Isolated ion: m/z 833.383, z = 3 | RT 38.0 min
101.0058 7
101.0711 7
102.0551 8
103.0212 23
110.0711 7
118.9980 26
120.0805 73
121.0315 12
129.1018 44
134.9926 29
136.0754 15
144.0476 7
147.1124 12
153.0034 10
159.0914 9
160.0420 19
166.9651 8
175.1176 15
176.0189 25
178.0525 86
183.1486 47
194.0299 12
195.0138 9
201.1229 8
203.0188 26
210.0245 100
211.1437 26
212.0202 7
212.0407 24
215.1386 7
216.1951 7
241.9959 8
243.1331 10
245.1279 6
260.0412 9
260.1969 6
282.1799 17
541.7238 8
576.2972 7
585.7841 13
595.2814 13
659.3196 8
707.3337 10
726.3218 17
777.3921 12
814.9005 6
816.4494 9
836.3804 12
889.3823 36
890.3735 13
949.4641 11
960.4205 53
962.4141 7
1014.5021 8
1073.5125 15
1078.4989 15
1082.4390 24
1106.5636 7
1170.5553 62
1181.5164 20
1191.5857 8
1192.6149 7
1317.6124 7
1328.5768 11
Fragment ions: 175.1176 is y1+, 726.3218 is y5+, 889.3823 is y6+, 960.4205 is y7+, 1073.5125 is y8+, 1170.5553 is y9+, 585.7841 is y9++, 1317.6124 is y10+, 659.3196 is y10++, 201.1229 is b2+, 245.1279 is b4++, 1082.4390 is b9+, 541.7238 is b9++, 1181.5164 is b10+, 1328.5768 is b11+, 1106.5636 is y9-CH4SO+, 282.1799 is PIA internal, 102.0551 is Imm-E, 120.0805 is Imm-F, 136.0754 is Imm-Y, 159.0914 is Imm-W
Best match: LSC[+57.0215]KDFDSEVFPIAYM[+15.9949]SW[+31.9898]VR [85%]
Mods: carbamidomethylation on C3, oxidation on M16 and dioxidation on W18
Chemical formula: C112H164N26O35S2
Monoisotopic mass: 2497.1294 Da
Bond coverage: 10 of 19
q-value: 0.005
From protein: Immunoglobulin heavy variable V15-2 (Ighv15-2, A0A0A6YX72)
Order not fixed by the main ion series: L1-S2, C3-K4, D5-E9, M16-V19

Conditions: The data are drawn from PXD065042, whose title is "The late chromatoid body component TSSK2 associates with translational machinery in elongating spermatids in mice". The sample was taken from Mus musculus. Digestion was done with trypsin. Acquisition details: instrument Q Exactive HF, fragmentation HCD.